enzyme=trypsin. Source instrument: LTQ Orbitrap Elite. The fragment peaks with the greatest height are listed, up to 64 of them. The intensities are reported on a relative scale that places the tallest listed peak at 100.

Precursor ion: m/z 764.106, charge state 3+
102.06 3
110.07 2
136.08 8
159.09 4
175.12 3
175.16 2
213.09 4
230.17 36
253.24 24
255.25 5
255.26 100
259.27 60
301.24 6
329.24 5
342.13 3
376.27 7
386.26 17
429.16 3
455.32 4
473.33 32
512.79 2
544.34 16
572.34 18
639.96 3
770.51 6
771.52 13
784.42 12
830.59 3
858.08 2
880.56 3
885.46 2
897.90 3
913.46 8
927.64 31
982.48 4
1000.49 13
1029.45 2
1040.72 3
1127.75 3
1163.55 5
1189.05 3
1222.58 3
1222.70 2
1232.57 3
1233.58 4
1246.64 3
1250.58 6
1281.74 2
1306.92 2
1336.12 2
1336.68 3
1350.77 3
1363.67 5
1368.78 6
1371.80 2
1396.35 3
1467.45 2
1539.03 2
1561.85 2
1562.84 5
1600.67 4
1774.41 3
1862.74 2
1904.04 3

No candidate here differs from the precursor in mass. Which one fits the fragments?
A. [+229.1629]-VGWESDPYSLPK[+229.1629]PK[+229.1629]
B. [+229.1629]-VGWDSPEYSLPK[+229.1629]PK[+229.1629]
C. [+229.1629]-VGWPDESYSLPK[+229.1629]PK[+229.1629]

Option: C; peptide: [+229.1629]-VGWPDESYSLPK[+229.1629]PK[+229.1629]. b and y ions that find a matching peak: 13 for A, 13 for B and 15 for C.

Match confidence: 0.99
Assignments: 102.06 E immonium; 136.08 Y immonium; 159.09 W immonium; 230.17 intact tag; 301.24 a1; 329.24 b1; 342.13 internal-PDE; 376.27 y1; 386.26 b2; 429.16 internal-PDES; 455.32 y2-H2O; 473.33 y2; 544.34 a3; 572.34 b3; 784.42 b5; 830.59 y3; 885.46 a6; 913.46 b6; 927.64 y4; 982.48 b7-H2O; 1000.49 b7; 1040.72 y5; 1127.75 y6; 1163.55 b8; 1232.57 b9-H2O; 1250.58 b9; 1363.67 b10